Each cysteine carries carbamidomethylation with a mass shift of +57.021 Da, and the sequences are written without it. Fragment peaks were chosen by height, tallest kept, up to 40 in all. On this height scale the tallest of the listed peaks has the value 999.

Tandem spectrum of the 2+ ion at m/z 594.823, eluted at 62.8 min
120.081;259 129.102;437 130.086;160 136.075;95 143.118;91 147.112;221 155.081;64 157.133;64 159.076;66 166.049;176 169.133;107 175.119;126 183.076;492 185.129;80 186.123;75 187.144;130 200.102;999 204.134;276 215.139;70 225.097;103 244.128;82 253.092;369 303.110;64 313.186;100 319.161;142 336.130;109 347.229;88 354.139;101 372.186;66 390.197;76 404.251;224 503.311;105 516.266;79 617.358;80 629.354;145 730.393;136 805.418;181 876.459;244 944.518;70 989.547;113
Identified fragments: {"y(1)+ +K": 147.112, "y(3)+ +SL": 347.229, "y(4)+ +G": 404.251, "y(5)+ +V": 503.311, "y(6)+ +N": 617.358, "y(8)+ +GM": 805.418, "y(9)+ +A": 876.459, "y(10)+ +I": 989.547, "b(2)+ +AQ": 200.102, "b(3)+ +I": 313.186, "y(1)-H2O+": 129.102, "y(1)-NH3+": 130.086, "y(7)-H2O+": 730.393, "b(2)-NH3+": 183.076, "int(IA-CO)": 157.133, "int(IA)": 185.129, "int(VGS)": 244.128, "int(GMN)": 303.110}
Best match: AQIAGMNVGSLK 99%
Modifications: none | Formula: C50H89N15O16S | Calculated mass: 1187.6332 Da | Explained intensity: 58% | From protein: Soluble pyridine nucleotide transhydrogenase (sthA, B4F1H1) | Residues: 385-396 | Measured neutral mass: 1187.631 Da

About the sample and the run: Species listed for the study: Candida albicans and Proteus mirabilis HI4320. Recorded for this sample: strain: HI4320; medium: KBM cell culture medium; treatment: none (unconditioned medium); time: 5 h. Digest: trypsin. Instrument of acquisition: Q Exactive HF.